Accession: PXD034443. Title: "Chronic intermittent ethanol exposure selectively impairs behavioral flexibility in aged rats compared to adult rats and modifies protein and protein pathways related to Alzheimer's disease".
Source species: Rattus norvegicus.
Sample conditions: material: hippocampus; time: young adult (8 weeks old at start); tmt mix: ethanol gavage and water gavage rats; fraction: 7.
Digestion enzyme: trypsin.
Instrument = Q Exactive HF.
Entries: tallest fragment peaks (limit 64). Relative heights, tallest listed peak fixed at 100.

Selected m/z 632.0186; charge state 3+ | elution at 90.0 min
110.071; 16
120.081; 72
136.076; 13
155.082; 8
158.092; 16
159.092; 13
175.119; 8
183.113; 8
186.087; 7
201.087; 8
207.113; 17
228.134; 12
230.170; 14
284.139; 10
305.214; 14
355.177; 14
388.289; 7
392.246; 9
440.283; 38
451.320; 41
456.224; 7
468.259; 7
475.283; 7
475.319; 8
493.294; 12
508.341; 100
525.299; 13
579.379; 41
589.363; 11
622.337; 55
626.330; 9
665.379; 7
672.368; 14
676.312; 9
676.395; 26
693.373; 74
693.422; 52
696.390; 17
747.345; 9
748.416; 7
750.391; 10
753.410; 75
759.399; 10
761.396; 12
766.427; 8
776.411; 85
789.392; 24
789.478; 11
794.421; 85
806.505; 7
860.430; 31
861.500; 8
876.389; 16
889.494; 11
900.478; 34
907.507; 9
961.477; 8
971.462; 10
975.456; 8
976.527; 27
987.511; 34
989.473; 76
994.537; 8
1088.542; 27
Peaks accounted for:
136.076	immonium Y
159.092	immonium W
305.214	cleaved tag
355.177	internal-PWA
451.320	y(1)
456.224	internal-PWAT
468.259	b(4)
508.341	y(2)
579.379	y(3)
626.330	b(6)
676.312	internal-PWATGY
676.395	y(4)-17
693.422	y(4)
761.396	a(7)
789.392	b(7)
789.478	y(5)-17
806.505	y(5)
860.430	b(8)
961.477	a(9)
971.462	b(9)-18
989.473	b(9)
1088.542	b(10)
Leading candidate: LPWATGYAEVINAGK[+304.2071]
Posterior probability: 0.99
PTMs: a TMTpro tag on K15
Calculated monoisotopic mass: 1893.0321 Da
Bond coverage: 10 of 14
Protein match: Protein phosphatase 1H (Ppm1h, Q5M821)
Position in protein: 74-88
Organism: Rattus norvegicus
Measured neutral mass: 1893.034 Da
Residues whose order the peaks leave open: L1-A4, T5-G6